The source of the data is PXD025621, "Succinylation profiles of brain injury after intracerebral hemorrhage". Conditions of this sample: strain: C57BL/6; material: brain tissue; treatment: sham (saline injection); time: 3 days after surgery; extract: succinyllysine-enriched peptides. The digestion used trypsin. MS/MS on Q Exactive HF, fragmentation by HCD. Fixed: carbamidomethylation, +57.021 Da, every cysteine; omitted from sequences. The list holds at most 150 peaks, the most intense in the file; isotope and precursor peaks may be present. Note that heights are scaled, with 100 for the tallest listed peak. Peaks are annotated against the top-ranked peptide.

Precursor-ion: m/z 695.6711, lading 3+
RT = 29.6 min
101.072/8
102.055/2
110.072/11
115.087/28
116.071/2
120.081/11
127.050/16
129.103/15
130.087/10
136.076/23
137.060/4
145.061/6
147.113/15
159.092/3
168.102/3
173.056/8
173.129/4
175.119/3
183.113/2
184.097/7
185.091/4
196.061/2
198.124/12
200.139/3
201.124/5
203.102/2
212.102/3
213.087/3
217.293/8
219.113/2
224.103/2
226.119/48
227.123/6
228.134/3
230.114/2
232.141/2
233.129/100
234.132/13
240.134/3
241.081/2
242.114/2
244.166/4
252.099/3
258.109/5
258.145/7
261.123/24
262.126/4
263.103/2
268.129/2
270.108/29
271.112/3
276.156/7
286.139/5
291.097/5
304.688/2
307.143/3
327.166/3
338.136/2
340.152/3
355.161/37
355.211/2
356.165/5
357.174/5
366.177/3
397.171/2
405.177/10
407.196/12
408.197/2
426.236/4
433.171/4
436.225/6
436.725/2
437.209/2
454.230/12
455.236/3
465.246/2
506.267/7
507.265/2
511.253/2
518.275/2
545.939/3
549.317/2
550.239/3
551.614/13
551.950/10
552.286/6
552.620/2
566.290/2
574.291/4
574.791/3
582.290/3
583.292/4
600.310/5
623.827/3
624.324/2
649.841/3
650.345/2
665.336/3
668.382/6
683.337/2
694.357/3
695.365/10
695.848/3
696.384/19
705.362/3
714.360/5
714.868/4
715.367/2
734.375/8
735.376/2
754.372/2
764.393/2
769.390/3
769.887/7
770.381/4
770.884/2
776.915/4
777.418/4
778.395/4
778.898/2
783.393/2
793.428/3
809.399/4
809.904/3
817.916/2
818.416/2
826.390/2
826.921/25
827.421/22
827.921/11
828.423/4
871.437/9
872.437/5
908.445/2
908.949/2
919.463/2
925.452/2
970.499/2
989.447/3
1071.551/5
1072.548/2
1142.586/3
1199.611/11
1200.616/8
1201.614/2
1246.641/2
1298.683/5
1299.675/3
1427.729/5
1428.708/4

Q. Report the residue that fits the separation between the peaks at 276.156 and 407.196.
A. Gap of 131.040 observed, consistent with residue mass 131.040 for methionine (M).

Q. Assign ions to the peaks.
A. 101.072 -> immonium Q | 102.055 -> immonium E | 110.072 -> immonium H | 129.103 -> y1-H2O | 130.087 -> y1-NH3 | 136.076 -> immonium Y | 145.061 -> a2 | 147.113 -> y1 | 173.056 -> b2 | 212.102 -> int GAT-H2O | 228.134 -> int VGA | 230.114 -> int GAT | 242.114 -> a3 | 252.099 -> b3-H2O | 258.145 -> y2-H2O | 268.129 -> int EVG-H2O | 270.108 -> b3 | 271.112 -> b3 isotope | 276.156 -> y2 | 286.139 -> int EVG | 355.161 -> int PQE | 356.165 -> int PQE isotope | 357.174 -> int QEV | 405.177 -> a4 | 407.196 -> y3 | 408.197 -> y3 isotope | 433.171 -> b4 | 436.225 -> y6^2+ | 436.725 -> y6^2+ isotope | 454.230 -> int PQEV | 455.236 -> int PQEV isotope | 465.246 -> int VHK[Succinyl] | 506.267 -> y4 | 507.265 -> y4 isotope | 511.253 -> int PQEVG | 566.290 -> int TVHK[Succinyl] | 582.290 -> int PQEVGA | 600.310 -> y10^2+ | 649.841 -> y11^2+ | 650.345 -> y11^2+ isotope | 705.362 -> y12-H2O^2+ | 714.360 -> y12^2+ | 714.868 -> y12^2+ isotope | 715.367 -> y12^2+ 2nd isotope | 734.375 -> y5 | 735.376 -> y5 isotope | 769.390 -> y13-H2O^2+ | 769.887 -> y13-NH3^2+ | 778.395 -> y13^2+ | 778.898 -> y13^2+ isotope | 817.916 -> y14-H2O^2+ | 818.416 -> y14-NH3^2+ | 826.921 -> y14^2+ | 827.421 -> y14^2+ isotope | 827.921 -> y14^2+ 2nd isotope | 828.423 -> y14^2+ 3rd isotope | 871.437 -> y6 | 872.437 -> y6 isotope | 908.445 -> y15^2+ | 908.949 -> y15^2+ isotope | 970.499 -> y7 | 1071.551 -> y8 | 1072.548 -> y8 isotope | 1142.586 -> y9 | 1199.611 -> y10 | 1200.616 -> y10 isotope | 1201.614 -> y10 2nd isotope | 1298.683 -> y11 | 1427.729 -> y12

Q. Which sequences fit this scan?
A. GDPYPQEVGATVHK[Succinyl]VMEK (prob. 99%)

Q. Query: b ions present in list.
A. b2, b3 and b4.

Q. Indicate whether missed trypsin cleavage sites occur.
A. Zero.

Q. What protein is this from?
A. Ferrochelatase, mitochondrial (Fech, P22315), residues 272 to 289.